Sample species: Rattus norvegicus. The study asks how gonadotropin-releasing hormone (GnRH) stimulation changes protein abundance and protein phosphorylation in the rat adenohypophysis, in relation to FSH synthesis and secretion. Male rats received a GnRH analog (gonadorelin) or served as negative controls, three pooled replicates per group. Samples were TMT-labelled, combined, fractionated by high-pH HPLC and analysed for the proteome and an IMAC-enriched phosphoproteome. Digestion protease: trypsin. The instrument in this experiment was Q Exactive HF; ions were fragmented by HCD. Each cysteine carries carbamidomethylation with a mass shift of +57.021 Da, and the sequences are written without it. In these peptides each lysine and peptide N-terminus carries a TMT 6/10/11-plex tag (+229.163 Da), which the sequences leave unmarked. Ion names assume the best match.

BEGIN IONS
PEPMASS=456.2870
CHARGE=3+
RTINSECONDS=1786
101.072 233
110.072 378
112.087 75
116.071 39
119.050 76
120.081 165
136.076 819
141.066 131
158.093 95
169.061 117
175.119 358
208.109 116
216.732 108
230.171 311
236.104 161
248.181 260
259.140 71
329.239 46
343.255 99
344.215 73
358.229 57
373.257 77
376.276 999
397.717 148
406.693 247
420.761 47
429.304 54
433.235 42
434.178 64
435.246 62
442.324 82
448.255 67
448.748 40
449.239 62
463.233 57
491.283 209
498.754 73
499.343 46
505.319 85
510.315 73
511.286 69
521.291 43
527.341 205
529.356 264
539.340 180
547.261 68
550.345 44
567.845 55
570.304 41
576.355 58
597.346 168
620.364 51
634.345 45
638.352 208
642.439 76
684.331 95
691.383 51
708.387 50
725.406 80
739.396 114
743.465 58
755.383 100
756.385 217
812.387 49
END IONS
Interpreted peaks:
- y1 +R, 175.119
- y3 +VV, 373.257
- y4 +H, 510.315
- y5 +S, 597.346
- y6 +Q, 725.406
- b1 +V, 329.239
- b2 +L, 442.324
- b3 +S, 529.356
- b4 +I, 642.439
- y1-NH3, 158.093
- y6-NH3, 708.387
- imm. Q, 101.072
- imm. H, 110.072
- imm. R-NH3, 112.087
- cleaved tag, 230.171
Putative peptide: VLSIQSHVVR
Estimated confidence: 0.99
PTMs: only the fixed ones | Cleavages seen: 8 of 9 | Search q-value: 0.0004